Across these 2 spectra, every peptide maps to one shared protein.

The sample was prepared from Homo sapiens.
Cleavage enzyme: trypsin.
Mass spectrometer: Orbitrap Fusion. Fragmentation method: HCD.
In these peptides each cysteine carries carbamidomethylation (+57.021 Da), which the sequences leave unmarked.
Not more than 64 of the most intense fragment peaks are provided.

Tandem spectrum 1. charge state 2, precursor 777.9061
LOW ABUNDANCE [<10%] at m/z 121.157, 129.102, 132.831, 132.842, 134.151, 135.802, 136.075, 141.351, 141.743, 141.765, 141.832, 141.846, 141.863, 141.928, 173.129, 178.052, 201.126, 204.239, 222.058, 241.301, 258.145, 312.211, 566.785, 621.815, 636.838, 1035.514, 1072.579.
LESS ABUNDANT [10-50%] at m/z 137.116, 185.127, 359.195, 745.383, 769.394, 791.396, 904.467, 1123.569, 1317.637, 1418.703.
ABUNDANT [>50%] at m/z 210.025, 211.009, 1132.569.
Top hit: K(+8.01)TGQPMINLYTDR(+10.01) [0.99]
Annotation: Y immonium 136.075, y1 185.127, y9++ 566.785, y10-H2O++ 621.815, precursor-NH3++ 769.394, y6 791.396, y7 904.467, y8 1035.514, y9 1132.569, y11 1317.637, y12 1418.703

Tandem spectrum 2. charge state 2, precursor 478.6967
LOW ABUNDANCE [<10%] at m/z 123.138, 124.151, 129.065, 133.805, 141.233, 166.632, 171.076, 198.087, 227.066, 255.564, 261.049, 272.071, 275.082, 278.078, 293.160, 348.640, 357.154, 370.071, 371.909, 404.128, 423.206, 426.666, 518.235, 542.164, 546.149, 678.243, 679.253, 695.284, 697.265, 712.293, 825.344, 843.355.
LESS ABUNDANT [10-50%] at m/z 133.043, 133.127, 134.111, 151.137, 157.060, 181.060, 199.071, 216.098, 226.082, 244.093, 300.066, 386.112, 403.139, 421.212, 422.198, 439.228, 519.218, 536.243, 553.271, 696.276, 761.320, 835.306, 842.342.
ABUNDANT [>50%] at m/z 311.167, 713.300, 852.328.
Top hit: NECNQCK(+4.03) [0.99]
Annotation: C(cam) immonium 133.043, y1-H2O 133.127, y1-NH3 134.111, y1 151.137, a2 216.098, b2-H2O 226.082, b2-NH3 227.066, b2 244.093, int(CN) 275.082, y2-H2O 293.160, y2 311.167, y5-NH3++ 348.640, y5++ 357.154, b3-H2O 386.112, int(CNQ) 403.139, b3 404.128, y3-NH3 422.198, y3 439.228, y4-NH3 536.243, y4 553.271, y5-NH3 696.276, y5 713.300, y6 842.342

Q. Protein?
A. RNA-binding protein FUS (FUS, P35637).

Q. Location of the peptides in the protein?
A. KTGQPMINLYTDR (316-328), NECNQCK (442-448).

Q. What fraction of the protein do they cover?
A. Covered: 20 of 526 residues = 4%.